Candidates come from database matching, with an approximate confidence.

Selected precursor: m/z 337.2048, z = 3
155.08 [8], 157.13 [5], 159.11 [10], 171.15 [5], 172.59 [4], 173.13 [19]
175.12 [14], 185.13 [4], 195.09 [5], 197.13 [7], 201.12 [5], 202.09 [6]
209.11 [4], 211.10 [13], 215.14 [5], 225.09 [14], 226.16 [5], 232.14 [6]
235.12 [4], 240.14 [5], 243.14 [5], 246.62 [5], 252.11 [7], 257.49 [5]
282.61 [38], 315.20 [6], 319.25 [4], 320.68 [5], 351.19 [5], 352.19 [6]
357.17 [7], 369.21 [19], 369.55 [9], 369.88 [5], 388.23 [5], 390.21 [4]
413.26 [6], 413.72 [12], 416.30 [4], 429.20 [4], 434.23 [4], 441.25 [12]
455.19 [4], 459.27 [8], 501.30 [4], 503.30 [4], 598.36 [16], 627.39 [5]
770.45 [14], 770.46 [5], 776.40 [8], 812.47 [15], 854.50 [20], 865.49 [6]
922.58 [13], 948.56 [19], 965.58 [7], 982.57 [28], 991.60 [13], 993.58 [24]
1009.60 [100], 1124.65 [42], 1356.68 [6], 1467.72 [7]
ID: SPVVSKPPAK
Confidence in the match: fairly high, 90%
PTMs: none | Calculated monoisotopic mass: 1008.5968 Da | Precursor mass error: -4.2 ppm | Matched intensity: 6% | Species: Homo sapiens
Assigned peaks:
- 201.12: y2-NH3
- 315.20: y3
- 598.36: b6
- 627.39: y6
- 922.58: y9

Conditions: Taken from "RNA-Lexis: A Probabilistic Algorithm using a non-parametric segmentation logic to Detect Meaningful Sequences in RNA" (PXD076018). organism=Homo sapiens. Protease: trypsin. Measured on Orbitrap Exploris 480. Multiply charged fragments may be listed at their singly charged m/z, since the data were charge-deconvoluted.